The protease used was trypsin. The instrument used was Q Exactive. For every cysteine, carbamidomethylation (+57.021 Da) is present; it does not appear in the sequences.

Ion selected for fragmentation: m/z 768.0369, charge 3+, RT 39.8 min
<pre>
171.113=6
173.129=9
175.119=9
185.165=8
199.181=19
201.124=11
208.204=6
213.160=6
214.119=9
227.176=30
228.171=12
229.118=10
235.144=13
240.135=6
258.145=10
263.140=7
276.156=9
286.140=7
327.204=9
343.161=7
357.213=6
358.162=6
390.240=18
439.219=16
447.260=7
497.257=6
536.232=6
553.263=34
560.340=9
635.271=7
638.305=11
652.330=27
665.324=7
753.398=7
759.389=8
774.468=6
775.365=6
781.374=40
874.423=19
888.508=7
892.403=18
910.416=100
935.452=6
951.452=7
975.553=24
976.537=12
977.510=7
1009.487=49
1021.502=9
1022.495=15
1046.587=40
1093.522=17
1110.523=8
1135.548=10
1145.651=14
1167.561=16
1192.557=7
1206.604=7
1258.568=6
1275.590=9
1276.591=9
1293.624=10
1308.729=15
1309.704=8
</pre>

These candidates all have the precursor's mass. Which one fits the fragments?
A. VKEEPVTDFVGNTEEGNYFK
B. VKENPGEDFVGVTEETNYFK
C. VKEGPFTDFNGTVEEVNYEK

C
The number of matched b and y ions is 2 for A, 2 for B and 16 for C.

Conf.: confident, 99%
Fragment matches:
| m/z | ion |
|---|---|
| 173.129 | internal-TV-CO |
| 201.124 | internal-TV |
| 214.119 | internal-VN |
| 228.171 | b2 |
| 229.118 | internal-VE |
| 258.145 | y2-H2O |
| 276.156 | y2 |
| 343.161 | internal-EVN |
| 357.213 | b3 |
| 358.162 | internal-VEE |
| 439.219 | y3 |
| 536.232 | y4-NH3 |
| 553.263 | y4 |
| 638.305 | b12-H2O^2 |
| 652.330 | y5 |
| 781.374 | y6 |
| 874.423 | b8 |
| 892.403 | y7-H2O |
| 910.416 | y7 |
| 1009.487 | y8 |
| 1021.502 | b9 |
| 1110.523 | y9 |
| 1135.548 | b10 |
| 1167.561 | y10 |
| 1192.557 | b11 |
| 1275.590 | b12-H2O |
| 1276.591 | b12-NH3 |
| 1293.624 | b12 |